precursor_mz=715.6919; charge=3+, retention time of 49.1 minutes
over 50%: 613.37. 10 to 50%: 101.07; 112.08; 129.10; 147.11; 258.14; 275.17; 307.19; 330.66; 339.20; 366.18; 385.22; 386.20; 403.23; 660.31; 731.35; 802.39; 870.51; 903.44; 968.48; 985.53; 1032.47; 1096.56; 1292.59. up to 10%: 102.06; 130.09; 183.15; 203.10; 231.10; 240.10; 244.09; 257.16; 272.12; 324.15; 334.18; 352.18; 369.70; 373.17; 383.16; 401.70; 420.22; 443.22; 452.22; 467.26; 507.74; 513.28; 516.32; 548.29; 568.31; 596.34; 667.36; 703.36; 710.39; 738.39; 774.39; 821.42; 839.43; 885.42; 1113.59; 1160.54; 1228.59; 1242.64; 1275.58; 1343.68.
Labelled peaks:
y1	147.11
y2	275.17
y3	403.23
y4	516.32
y5	613.37
y5++	307.19
y7	870.51
y8	985.53
y9	1113.59
y10	1242.64
y11	1343.68
b3	385.22
b4	513.28
b5	660.31
b5++	330.66
b6	731.35
b6++	366.18
b7	802.39
b7++	401.70
b8	903.44
b8++	452.22
b9	1032.47
b10	1160.54
y1-H2O	129.10
y1-NH3	130.09
y2-H2O	257.16
y2-NH3	258.14
y3-NH3	386.20
y5-NH3	596.34
y9-NH3	1096.56
y9-H2O++	548.29
b6-CH4SO	667.36
b7-CH4SO	738.39
b8-CH4SO	839.43
b8-H2O	885.42
b8-H2O++	443.22
b9-CH4SO	968.48
b9-H2O++	507.74
a6	703.36
a7	774.39
internal TE-CO	203.10
internal TE	231.10
internal DQ	244.09
internal DK[+27.9949]	272.12
internal PLQ	339.20
internal DK[+27.9949]T	373.17
internal PLQQ	467.26
immonium Q	101.07
immonium E	102.06
Proposed peptide: IRDQM[+15.9949]AATEQDK[+27.9949]TPLQQK
Est. probability: 85%
Mods: oxidation on M5 and formylation on K12
Monoisotopic mass: 2144.0532 Da
Cleavages seen: 14 of 17
Protein: Sarcoplasmic/endoplasmic reticulum calcium ATPase 1 (Atp2a1, Q8R429)
Taxon: Mus musculus

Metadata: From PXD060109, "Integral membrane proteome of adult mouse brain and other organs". Source organism: Mus musculus. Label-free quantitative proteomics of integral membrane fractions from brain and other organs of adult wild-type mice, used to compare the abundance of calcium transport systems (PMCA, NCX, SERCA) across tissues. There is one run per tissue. Recorded for this sample: genotype: wild type; material: skeletal muscle; extract: integral membrane fraction (carbonate-extracted); time: adult. The enzyme used for digestion was trypsin.